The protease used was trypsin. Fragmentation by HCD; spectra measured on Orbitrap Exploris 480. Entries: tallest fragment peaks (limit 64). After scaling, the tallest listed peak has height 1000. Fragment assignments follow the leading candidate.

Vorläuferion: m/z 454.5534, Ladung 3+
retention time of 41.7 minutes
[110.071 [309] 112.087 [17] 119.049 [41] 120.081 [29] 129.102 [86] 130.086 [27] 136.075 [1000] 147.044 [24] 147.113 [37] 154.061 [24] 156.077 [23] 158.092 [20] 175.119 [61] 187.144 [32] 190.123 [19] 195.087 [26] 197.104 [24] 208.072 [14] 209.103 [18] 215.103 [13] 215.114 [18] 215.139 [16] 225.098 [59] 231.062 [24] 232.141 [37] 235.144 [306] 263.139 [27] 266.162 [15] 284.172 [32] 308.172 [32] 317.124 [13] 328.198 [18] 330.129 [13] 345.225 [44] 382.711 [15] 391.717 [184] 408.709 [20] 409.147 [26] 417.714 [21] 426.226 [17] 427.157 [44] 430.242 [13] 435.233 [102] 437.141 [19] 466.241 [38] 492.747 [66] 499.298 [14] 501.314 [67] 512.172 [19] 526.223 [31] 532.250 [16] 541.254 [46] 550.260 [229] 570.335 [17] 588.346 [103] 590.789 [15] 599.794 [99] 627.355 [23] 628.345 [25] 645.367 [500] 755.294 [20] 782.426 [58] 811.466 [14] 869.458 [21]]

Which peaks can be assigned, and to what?
175.119 y1 +R, 232.141 y2 +G, 345.225 y3 +L, 501.314 y5 +GV, 588.346 y6 +S, 645.367 y7 +G, 782.426 y8 +H, 391.717 y8 2+, 869.458 y9 +S, 435.233 y9 2+, 492.747 y10 2+ +D, 550.260 y11 2+ +D, 599.794 y12 2+ +V, 263.139 b2 +YV, 158.092 y1-NH3, 215.114 y2-NH3, 328.198 y3-NH3, 570.335 y6-H2O, 627.355 y7-H2O, 628.345 y7-NH3, 382.711 y8-H2O 2+, 426.226 y9-H2O 2+, 541.254 y11-H2O 2+, 590.789 y12-H2O 2+, 235.144 a2, 195.087 internal HG, 197.104 internal SH-CO, 215.103 internal VD, 225.098 internal SH, 231.062 internal DD, 330.129 internal VDD, 110.071 immonium H, 112.087 immonium R-NH3, 136.075 immonium Y

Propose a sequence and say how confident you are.
YVDDSHGSGVLGR
Probability: 99%

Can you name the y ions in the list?
y1, y2, y3, y5, y6, y7, y8, y9, y10, y11 and y12.

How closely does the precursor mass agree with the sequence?
Referenced to the computed m/z of 454.5530, the error is +0.9 ppm.

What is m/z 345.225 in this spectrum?
m/z 345.225, ion y3, the last 3 residues (LGR), charge 1+.

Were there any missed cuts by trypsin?
Missed sites: 0.